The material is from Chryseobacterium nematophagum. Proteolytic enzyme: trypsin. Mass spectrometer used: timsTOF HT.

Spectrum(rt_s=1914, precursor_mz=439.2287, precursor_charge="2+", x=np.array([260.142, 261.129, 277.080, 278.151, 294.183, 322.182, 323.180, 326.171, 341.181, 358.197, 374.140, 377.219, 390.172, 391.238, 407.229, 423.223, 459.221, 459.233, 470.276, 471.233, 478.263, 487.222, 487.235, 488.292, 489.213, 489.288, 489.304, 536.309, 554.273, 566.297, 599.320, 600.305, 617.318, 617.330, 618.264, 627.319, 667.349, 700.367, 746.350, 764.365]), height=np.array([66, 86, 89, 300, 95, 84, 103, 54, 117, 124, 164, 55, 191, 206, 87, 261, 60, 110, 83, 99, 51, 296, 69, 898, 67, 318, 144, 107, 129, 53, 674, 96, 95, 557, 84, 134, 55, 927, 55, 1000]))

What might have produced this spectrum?
IM(ox)EPIMK
ID confidence: near certain, 98%

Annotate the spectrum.
278.151 (y2); 391.238 (y3); 488.292 (y4); 617.330 (y5); 764.365 (y6); 261.129 (b2); 390.172 (b3); 487.222 (b4); 600.305 (b5); 260.142 (y2-H2O); 470.276 (y4-H2O); 599.320 (y5-H2O); 700.367 (y6-CH4SO); 746.350 (y6-H2O); 326.171 (b3-CH4SO); 423.223 (b4-CH4SO); 536.309 (b5-CH4SO); 667.349 (b6-CH4SO); 407.229 (prec-CH4SO++); 374.140 (internal M(ox)EP)